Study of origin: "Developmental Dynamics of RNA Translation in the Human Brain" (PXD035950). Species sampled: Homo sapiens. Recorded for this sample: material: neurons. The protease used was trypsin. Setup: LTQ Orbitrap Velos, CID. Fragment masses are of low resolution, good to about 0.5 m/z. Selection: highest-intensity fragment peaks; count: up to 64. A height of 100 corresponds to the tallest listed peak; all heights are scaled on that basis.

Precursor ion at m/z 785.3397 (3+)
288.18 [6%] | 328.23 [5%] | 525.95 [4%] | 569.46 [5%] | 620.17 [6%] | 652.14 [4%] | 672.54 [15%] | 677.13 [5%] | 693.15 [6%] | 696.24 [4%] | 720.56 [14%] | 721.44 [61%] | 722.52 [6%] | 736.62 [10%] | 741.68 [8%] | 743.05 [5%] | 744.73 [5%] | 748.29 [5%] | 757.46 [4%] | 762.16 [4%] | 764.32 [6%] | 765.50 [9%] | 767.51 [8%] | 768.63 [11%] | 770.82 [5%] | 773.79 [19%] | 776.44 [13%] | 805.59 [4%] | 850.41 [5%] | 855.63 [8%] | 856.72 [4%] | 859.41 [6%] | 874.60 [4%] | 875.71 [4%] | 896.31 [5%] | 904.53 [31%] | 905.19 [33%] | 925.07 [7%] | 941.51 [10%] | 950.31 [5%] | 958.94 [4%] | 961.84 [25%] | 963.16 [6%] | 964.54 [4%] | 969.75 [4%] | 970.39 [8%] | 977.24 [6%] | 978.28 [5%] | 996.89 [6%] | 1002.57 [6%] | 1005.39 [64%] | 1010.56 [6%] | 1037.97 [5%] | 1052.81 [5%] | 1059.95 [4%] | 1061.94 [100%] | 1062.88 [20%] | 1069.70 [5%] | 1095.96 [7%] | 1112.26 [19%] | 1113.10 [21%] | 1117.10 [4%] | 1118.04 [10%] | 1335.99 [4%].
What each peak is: y6 = 768.63; y8 +M[Oxidation]S = 1002.57; y12^2+ = 736.62; y15^2+ +PSE[Cation:Na] = 904.53; y16^2+ +N = 961.84; y17^2+ +S = 1005.39; y18^2+ +L = 1061.94; y19^2+ +T = 1112.26; b3-H2O = 328.23
Best match: MTLSNPSELDELM[Oxidation]SEEAYEK with a sodium ion in place of a proton (+21.982 Da) (unlocalised) (0.40); anything else (0.60)
Measured neutral mass: 2352.997 Da